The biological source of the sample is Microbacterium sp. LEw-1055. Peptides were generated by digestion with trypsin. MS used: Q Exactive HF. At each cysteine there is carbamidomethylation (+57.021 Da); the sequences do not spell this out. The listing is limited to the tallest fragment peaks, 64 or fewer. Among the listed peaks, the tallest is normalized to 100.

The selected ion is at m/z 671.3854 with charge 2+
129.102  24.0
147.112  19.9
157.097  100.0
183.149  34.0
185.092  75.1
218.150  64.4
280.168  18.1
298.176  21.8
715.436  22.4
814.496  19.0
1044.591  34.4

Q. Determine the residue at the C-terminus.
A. K (lysine).

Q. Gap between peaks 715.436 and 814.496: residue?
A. With a residue mass of 99.068, valine (V) matches the gap of 99.060.

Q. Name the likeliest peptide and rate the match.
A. SPLTEVGVLLDAK (0.99)

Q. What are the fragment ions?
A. 129.102 = y1-18, 147.112 = y1, 157.097 = a2, 185.092 = b2, 218.150 = y2, 280.168 = b3-18, 298.176 = b3, 715.436 = y7, 814.496 = y8, 1044.591 = y10

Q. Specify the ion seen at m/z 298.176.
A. At m/z 298.176: b3, corresponding to the first 3 residues (SPL), charge 1+.

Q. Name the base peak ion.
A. The signal at m/z 157.097 is annotated a2: the first 2 residues (SP), charge 1+, minus CO.

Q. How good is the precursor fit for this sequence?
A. The m/z calculates to 671.3848, so the error is +0.8 ppm.